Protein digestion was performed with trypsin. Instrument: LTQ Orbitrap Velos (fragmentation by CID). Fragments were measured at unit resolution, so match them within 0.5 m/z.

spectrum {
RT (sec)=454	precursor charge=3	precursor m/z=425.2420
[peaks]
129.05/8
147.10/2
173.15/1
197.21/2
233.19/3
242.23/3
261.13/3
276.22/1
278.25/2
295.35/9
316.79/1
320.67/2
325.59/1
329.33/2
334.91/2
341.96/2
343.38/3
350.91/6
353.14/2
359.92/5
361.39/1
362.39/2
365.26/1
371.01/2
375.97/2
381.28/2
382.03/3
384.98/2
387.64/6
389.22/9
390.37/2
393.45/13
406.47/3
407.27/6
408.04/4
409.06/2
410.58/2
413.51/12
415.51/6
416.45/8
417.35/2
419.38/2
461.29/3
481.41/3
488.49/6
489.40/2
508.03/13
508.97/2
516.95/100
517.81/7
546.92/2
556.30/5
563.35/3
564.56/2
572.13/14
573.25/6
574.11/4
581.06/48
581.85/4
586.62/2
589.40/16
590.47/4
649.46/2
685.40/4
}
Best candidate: IKANEETVNKK
Confidence: 99%
Mods: none | Molecular formula: C54H96N16O19 | Calculated monoisotopic mass: 1272.7038 Da | Explained intensity: 64% | Backbone bonds with an ion: 7 of 10 | Precursor neutral mass: 1272.704 Da
What each peak is: [(242.23, "b2"), (295.35, "y5++"), (343.38, "b6++"), (359.92, "y6++"), (389.22, "y3"), (390.37, "y3 iso1"), (393.45, "b7++"), (481.41, "y8++"), (488.49, "y4"), (489.40, "y4 iso1"), (508.03, "y9-H2O++"), (516.95, "y9++"), (556.30, "b5"), (572.13, "y10-H2O++"), (581.06, "y10++"), (589.40, "y5"), (590.47, "y5 iso1"), (685.40, "b6")]